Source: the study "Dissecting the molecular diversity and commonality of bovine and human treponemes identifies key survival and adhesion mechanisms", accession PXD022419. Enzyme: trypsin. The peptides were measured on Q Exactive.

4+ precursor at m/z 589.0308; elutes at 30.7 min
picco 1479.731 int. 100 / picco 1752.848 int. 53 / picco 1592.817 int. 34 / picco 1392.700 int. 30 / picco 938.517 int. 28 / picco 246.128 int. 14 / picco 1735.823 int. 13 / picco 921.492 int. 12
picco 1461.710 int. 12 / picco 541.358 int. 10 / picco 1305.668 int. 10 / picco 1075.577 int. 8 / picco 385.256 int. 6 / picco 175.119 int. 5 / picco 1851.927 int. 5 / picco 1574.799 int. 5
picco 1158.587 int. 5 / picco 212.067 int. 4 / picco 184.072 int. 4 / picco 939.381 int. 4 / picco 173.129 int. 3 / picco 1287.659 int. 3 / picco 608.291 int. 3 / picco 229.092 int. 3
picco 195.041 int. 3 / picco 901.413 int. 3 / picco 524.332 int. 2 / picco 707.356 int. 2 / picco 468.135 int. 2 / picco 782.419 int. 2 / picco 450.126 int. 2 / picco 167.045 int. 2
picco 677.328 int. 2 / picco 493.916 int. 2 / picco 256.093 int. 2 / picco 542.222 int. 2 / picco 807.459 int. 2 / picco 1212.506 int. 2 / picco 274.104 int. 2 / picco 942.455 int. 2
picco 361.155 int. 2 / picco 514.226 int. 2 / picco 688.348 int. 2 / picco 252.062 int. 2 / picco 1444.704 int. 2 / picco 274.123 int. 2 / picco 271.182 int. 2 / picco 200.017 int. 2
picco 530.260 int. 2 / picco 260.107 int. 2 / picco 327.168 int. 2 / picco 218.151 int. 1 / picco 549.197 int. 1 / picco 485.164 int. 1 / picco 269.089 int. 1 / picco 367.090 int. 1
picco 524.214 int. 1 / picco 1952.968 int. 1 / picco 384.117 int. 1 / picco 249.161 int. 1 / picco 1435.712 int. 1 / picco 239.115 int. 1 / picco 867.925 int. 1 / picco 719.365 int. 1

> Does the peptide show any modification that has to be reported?
Yes. Reportable: carbamidomethylation on C7.

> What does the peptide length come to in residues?
Peptide length = 21 residues.

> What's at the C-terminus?
Arginine, i.e. R.

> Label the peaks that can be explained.
175.12 is y1, 385.26 is y3, 541.36 is y4, 271.18 is y4(2+), 938.52 is y8, 1075.58 is y9, 1305.67 is y11, 1392.70 is y12, 1479.73 is y13, 493.92 is y13(3+), 1592.82 is y14, 1752.85 is y15, 1851.93 is y16, 1952.97 is y17, 229.09 is b2, 524.33 is y4-NH3, 921.49 is y8-NH3, 1287.66 is y11-H2O, 1461.71 is y13-H2O, 1574.80 is y14-H2O, 1735.82 is y15-NH3, 867.93 is y15-H2O(2+), 212.07 is b2-NH3, 269.09 is b3-NH3, 384.12 is b4-NH3, 485.16 is b5-NH3, 239.12 is internal TH, 246.13 is internal C[+57.0215]I-CO, 256.09 is internal GDT-H2O, 260.11 is internal VC[+57.0215], 274.10 is internal GDT, 274.12 is internal C[+57.0215]I, 361.16 is internal TVC[+57.0215]

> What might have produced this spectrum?
NNGDTVC[+57.0215]ISSETHPNADRPLR
P(correct): 0.99

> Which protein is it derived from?
Uncharacterized protein (FUT82_13770, A0A0B7GQJ2, Treponema phagedenis), residues 24 to 44.

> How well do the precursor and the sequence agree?
+2.7 ppm, based on a calculated m/z of 589.0292.

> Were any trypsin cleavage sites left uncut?
No, none.

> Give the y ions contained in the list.
y1, y3, y4, y8, y9, y11, y12, y13, y14, y15, y16 and y17.